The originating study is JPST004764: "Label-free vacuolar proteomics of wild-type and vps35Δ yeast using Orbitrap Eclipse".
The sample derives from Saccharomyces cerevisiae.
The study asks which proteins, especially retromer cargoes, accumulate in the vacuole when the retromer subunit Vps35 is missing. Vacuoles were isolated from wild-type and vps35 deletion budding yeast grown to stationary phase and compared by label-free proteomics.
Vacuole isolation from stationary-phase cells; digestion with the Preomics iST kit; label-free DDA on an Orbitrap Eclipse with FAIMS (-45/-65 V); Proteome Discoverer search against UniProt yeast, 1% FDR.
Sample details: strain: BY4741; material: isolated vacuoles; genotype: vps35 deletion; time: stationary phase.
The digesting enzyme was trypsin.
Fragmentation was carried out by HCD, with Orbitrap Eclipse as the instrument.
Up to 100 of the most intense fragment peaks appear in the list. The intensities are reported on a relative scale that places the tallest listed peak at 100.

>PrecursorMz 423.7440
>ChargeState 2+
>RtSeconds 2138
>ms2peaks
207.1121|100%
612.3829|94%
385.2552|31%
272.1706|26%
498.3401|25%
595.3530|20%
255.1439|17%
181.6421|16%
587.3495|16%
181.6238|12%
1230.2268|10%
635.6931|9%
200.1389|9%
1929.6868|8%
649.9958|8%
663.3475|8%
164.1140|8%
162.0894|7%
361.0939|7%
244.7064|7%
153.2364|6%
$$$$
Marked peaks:
y2: 272.1706
y3: 385.2552
y4: 498.3401
y5: 612.3829
y2-NH3: 255.1439
y5-NH3: 595.3530
a2: 207.1121
Best match: SFNILPR
Confidence in the match: very strong, 99%
Calculated mass: 845.4759 Da; Precursor mass error: -2.9 ppm; Explained intensity: 71%; Bond coverage: 4 of 6; Protein: Sterol esterase TGL1 (TGL1, P34163); Residues: 293-299; Protein's organism: Saccharomyces cerevisiae; Stretches of unproven order: S1-F2, P6-R7